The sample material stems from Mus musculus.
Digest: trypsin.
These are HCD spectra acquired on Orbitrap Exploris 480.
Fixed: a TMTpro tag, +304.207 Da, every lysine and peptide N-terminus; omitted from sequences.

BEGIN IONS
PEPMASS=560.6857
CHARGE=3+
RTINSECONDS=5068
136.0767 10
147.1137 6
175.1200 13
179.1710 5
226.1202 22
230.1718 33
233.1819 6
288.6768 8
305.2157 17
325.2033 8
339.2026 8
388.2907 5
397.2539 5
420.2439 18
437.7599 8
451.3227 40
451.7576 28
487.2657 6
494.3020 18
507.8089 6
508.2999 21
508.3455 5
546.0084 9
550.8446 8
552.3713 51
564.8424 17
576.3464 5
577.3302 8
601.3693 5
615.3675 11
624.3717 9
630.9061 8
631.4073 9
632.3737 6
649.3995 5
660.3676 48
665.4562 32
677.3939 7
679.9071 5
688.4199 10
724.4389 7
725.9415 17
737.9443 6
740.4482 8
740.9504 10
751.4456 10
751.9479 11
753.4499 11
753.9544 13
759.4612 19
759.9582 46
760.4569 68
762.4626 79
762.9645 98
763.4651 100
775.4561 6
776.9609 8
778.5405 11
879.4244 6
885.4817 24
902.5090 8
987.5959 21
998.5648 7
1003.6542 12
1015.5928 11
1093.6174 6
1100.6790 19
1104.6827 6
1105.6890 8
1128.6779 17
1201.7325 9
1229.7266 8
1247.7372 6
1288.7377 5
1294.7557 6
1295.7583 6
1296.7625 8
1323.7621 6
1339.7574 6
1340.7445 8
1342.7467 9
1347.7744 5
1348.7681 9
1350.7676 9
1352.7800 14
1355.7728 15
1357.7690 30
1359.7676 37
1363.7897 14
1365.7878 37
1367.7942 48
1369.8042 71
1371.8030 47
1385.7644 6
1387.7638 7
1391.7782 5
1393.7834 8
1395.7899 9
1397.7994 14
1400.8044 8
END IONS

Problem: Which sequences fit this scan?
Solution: DRTPQILTK (0.99)

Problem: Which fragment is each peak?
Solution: 288.6768 b2 2+, 305.2157 tag ion, 339.2026 b3 2+, 420.2439 b1, 451.3227 y1, 451.7576 b5 2+, 508.2999 b6 2+, 552.3713 y2, 564.8424 b7 2+, 576.3464 b2, 615.3675 b8 2+, 630.9061 y8 2+, 631.4073 y8 2+ isotope, 649.3995 a3, 660.3676 b3-NH3, 665.4562 y3, 677.3939 b3, 778.5405 y4, 885.4817 b5-NH3, 902.5090 b5, 987.5959 a6, 998.5648 b6-NH3, 1003.6542 y6, 1015.5928 b6, 1100.6790 a7, 1128.6779 b7, 1201.7325 a8, 1229.7266 b8

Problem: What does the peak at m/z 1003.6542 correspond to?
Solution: At m/z 1003.6542 the ion is y6, which denotes the last 6 residues (PQILTK), charge 1+.